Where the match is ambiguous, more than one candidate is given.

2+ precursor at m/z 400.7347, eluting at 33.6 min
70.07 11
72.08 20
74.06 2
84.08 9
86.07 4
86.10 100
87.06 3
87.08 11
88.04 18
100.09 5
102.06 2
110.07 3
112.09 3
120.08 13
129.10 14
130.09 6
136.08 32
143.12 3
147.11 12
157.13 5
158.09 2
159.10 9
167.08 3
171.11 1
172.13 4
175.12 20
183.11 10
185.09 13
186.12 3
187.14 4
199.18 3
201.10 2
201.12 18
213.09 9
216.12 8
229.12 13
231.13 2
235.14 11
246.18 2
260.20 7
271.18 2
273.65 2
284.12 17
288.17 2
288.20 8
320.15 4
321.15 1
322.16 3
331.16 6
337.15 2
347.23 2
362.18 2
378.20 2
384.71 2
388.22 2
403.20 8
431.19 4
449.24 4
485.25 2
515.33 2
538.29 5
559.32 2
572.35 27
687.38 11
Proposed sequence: LDGNIIR (fairly confident)
Elemental formula: C34H61N11O11 | Error: -0.4 ppm | Matched intensity: 42% | Backbone bonds with an ion: 5 of 6 | Precursor neutral mass: 799.455 Da | Stretches of unproven order: N4-I5
Explained peaks:
Imm-L/I	86.10
Imm-N	87.06
Imm-D	88.04
Imm-R-NH3	112.09
y_1-NH3	158.09
y_1	175.12
a_2	201.12
b_2	229.12
y_2-NH3	271.18
y_2	288.20
y_4	515.33
y_5	572.35
y_6	687.38

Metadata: The sample under study is from Nasonia vitripennis. Digest: trypsin. Note that the instrument was Q Exactive HF.